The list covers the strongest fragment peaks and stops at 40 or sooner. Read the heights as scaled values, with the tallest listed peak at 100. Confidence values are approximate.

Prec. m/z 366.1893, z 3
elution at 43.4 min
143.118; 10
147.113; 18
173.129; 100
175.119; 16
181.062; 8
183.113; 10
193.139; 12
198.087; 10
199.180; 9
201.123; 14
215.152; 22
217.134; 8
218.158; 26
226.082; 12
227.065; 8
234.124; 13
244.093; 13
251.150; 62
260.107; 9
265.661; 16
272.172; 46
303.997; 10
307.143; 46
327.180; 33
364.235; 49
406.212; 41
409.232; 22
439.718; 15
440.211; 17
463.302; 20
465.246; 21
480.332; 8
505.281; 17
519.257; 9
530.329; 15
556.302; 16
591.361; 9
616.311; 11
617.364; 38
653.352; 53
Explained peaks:
y1 175.119
y2 272.172
y3 409.232
y4 556.302
y5 653.352
y5++ 327.180
b2 201.123
y7-H2O++ 439.718
y7-NH3++ 440.211
b2-H2O 183.113
a2 173.129
Proposed peptide: SLQDPFHPR
Confidence in the match: firm, 99%
PTMs: none | Calculated monoisotopic mass: 1095.5461 Da | Explained intensity: 38% | Bonds covered: 6 of 8 | Source protein: Transcription elongation factor A protein-like 4 (TCEAL4, A0AAA9TRF8) | Protein positions: 295-303 | Protein's organism: Bos taurus
Apparently also in the isolation window: LHIVQVVC(cam)K, 3+, precursor 365.88. Ions: y1 147.113, b2 251.150, y2 307.143, b3 364.235, y3 406.212, b4 463.302, y4 505.281, b5 591.361

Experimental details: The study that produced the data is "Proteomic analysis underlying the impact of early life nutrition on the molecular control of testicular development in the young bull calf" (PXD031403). The sample originates from Bos taurus. Recorded for this sample: material: testes parenchyma. The digest was prepared with trypsin. Note that the data were acquired on Q Exactive with HCD fragmentation.